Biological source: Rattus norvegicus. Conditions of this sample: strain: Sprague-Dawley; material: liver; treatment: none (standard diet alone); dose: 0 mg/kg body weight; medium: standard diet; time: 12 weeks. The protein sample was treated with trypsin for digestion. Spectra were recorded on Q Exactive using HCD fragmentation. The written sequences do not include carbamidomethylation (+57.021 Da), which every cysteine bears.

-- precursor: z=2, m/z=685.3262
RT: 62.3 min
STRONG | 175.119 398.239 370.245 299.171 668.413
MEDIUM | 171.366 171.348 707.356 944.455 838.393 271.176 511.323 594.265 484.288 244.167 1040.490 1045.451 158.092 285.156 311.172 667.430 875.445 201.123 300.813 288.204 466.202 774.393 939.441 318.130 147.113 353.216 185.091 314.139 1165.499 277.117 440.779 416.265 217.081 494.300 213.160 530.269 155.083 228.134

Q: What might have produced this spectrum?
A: ISETTMLQSGM(+15.99)R
Assignment confidence: 0.99
Not ruled out: none found

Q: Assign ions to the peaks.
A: y1 = 175.119, y4 = 466.202, y5 = 594.265, y6 = 707.356, y7 = 838.393, y8 = 939.441, y9 = 1040.490, b2 = 201.123, y1-NH3 = 158.092, y5-CH4SO = 530.269, y7-CH4SO = 774.393, y8-CH4SO = 875.445, SET internal = 318.130